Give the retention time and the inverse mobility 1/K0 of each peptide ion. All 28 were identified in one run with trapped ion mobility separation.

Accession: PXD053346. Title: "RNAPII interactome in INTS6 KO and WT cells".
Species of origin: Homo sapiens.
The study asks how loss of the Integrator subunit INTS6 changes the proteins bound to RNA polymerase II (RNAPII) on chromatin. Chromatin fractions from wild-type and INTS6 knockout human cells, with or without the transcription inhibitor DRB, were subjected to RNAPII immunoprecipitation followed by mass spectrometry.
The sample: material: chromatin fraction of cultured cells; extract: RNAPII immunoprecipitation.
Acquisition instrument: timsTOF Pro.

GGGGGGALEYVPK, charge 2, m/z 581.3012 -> 1/K0 0.859, RT 20.0 min
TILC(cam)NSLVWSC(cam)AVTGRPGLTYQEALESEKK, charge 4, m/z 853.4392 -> 1/K0 1.041, RT 32.7 min
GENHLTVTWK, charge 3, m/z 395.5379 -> 1/K0 0.728, RT 17.1 min
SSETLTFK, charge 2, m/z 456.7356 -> 1/K0 0.775, RT 16.3 min
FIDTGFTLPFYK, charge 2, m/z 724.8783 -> 1/K0 0.996, RT 41.1 min
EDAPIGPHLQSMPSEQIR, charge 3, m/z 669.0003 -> 1/K0 0.870, RT 22.8 min
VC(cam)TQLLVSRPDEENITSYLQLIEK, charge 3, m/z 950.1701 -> 1/K0 0.999, RT 41.6 min
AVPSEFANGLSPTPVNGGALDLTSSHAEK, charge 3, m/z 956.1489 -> 1/K0 1.037, RT 30.0 min
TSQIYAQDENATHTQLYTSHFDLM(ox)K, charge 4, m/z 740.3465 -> 1/K0 0.940, RT 23.2 min
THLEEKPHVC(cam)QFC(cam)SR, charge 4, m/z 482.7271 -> 1/K0 0.767, RT 10.8 min
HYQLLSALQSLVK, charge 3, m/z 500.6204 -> 1/K0 0.797, RT 38.3 min
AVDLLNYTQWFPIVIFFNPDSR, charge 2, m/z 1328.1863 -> 1/K0 1.336, RT 43.0 min
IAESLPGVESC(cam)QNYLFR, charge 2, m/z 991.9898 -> 1/K0 1.116, RT 32.0 min
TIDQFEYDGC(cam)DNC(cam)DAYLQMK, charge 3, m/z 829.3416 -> 1/K0 0.975, RT 29.2 min
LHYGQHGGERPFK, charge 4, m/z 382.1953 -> 1/K0 0.721, RT 8.3 min
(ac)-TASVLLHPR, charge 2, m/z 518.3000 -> 1/K0 0.863, RT 23.8 min
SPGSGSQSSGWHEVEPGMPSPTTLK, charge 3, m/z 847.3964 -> 1/K0 0.924, RT 23.5 min
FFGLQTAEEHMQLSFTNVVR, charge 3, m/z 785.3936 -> 1/K0 0.929, RT 38.4 min
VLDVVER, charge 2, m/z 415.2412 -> 1/K0 0.773, RT 16.2 min
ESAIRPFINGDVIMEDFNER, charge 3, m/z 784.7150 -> 1/K0 0.921, RT 35.9 min
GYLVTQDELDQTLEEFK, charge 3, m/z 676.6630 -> 1/K0 0.873, RT 40.7 min
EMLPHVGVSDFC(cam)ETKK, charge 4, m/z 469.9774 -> 1/K0 0.808, RT 21.7 min
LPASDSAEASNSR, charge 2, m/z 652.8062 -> 1/K0 0.889, RT 8.1 min
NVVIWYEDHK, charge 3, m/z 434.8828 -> 1/K0 0.723, RT 22.4 min
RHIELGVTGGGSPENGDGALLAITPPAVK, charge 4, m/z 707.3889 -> 1/K0 0.967, RT 29.5 min
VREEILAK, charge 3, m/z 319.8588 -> 1/K0 0.687, RT 10.5 min
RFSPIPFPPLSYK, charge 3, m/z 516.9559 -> 1/K0 0.862, RT 33.6 min
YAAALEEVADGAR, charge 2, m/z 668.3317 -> 1/K0 0.947, RT 23.1 min